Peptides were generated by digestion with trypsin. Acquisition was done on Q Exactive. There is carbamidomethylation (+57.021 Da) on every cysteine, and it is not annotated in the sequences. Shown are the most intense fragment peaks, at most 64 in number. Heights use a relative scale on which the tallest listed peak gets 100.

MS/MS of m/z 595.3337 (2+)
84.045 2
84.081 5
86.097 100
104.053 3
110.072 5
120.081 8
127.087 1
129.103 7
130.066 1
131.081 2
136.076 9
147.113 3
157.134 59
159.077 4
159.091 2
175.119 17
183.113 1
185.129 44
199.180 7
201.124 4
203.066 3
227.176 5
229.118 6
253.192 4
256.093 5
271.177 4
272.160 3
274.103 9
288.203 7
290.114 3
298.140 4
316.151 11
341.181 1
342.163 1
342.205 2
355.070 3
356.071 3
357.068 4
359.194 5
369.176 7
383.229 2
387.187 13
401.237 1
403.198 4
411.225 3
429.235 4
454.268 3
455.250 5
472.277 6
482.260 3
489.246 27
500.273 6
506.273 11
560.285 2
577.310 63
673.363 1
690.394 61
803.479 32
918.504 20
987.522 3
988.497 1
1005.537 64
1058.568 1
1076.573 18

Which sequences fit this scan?
LASDLLAW(diox)IR 90%

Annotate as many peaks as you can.
175.12 [y(1) +R], 288.20 [y(2) +I], 506.27 [y(3) +W(diox)], 577.31 [y(4) +A], 690.39 [y(5) +L], 803.48 [y(6) +L], 918.50 [y(7) +D], 1005.54 [y(8) +S], 1076.57 [y(9) +A], 185.13 [b(2) +LA], 272.16 [b(3) +S], 387.19 [b(4) +D], 500.27 [b(5) +L], 271.18 [y(2)-NH3], 489.25 [y(3)-NH3], 560.29 [y(4)-NH3], 673.36 [y(5)-NH3], 987.52 [y(8)-H2O], 1058.57 [y(9)-H2O], 369.18 [b(4)-H2O], 482.26 [b(5)-H2O], 157.13 [a(2)], 359.19 [a(4)], 472.28 [a(5)], 131.08 [internal AS-CO], 159.08 [internal AS], 199.18 [internal LL-CO], 201.12 [internal DL-CO], 203.07 [internal SD], 227.18 [internal LL], 229.12 [internal DL], 256.09 [internal ASD-H2O], 274.10 [internal ASD], 290.11 [internal AW(diox)], 298.14 [internal SDL-H2O], 316.15 [internal SDL], 342.21 [internal DLL], 403.20 [internal LAW(diox)], 429.24 [internal SDLL], 86.10 [Imm-L/I], 159.09 [Imm-W]

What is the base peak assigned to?
Assignment for m/z 86.097: Imm-L/I, i.e. the immonium ion of leucine or isoleucine.

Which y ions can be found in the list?
y1, y2, y3, y4, y5, y6, y7, y8 and y9.

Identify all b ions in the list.
b2, b3, b4 and b5.

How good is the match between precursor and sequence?
By calculation the m/z is 595.3324, which means an error of +2.2 ppm.